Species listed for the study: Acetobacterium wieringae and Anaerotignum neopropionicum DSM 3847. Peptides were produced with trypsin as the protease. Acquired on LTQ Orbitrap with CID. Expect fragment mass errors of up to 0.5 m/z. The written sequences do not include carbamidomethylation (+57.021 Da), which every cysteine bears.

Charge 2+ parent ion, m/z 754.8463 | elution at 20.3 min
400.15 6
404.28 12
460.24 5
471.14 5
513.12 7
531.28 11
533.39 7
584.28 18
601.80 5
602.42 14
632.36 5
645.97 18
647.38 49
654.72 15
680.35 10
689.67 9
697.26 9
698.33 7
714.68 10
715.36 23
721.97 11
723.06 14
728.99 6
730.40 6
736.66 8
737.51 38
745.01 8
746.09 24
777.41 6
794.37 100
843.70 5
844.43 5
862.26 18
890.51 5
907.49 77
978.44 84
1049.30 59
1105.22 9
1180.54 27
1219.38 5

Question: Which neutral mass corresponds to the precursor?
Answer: 1507.678 Da [(m/z − 1.00728) × 2].

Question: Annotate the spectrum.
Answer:
mz,ion
404.28,y3
460.24,b4
513.12,b5-18
531.28,b5
533.39,y4
584.28,b6-18
602.42,b6
645.97,y11-18^2
647.38,y5
654.72,y11^2
697.26,b7-18
715.36,b7
746.09,p-18^2
777.41,y6-17
794.37,y6
844.43,b8-18
862.26,b8
890.51,y7-17
907.49,y7
978.44,y8
1049.30,y9
1180.54,y10
1219.38,b11

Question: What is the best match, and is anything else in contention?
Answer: LSQMAAIM(+15.99)NENDR (0.99)